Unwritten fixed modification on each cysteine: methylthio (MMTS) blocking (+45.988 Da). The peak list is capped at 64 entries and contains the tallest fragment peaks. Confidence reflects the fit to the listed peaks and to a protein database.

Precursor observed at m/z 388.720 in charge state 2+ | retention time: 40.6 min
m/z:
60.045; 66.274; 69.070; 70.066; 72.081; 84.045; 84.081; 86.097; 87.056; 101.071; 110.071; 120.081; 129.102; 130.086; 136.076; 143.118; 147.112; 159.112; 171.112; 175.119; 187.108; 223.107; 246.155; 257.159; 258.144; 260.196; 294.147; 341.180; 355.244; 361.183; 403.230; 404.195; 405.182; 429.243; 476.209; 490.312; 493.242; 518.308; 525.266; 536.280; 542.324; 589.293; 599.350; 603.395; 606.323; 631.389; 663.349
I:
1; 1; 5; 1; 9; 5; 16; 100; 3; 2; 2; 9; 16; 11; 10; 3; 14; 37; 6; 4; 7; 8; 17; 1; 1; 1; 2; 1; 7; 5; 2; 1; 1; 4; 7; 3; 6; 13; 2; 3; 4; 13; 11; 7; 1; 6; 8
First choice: IGLAQM(+15.99)K
Assignment confidence: high, 99%
Next best: none in contention
PTMs: oxidation on M6; Elemental formula: C33H61N9O10S; Calculated mass: 775.4262 Da; Protein's organism: Saccharomyces cerevisiae; Residues the ladder does not order: A4-Q5
Fragment matches: 86.097 [L/I immonium], 129.102 [y1-H2O], 84.081 [K-NH3 immonium], 147.112 [y1], 589.293 [y5-NH3], 130.086 [y1-NH3], 599.350 [y6-CH4SO], 663.349 [y6], 493.242 [y4], 171.112 [b2], 84.045 [Q-NH3 immonium], 542.324 [y5-CH4SO], 429.243 [y4-CH4SO], 143.118 [a2], 294.147 [y2], 101.071 [Q immonium], 404.195 [y3-H2O], 405.182 [y3-NH3], 606.323 [y5]

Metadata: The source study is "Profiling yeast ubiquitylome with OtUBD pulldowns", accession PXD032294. The material is from Saccharomyces cerevisiae. Yeast grown in YPD to mid-log phase and lysed by cryogrinding with NEM. Lysate was native or urea-denatured, then pulled down with OtUBD or control resin and eluted with glycine pH 2.5. Proteins were MMTS-alkylated, trypsin-digested and analysed by LC-MS/MS on a Q Exactive. Experimental condition: material: whole cell lysate, affinity pulldown eluate; medium: YPD; time: mid-exponential phase. Proteolysis: trypsin. The measurements were made on Q Exactive.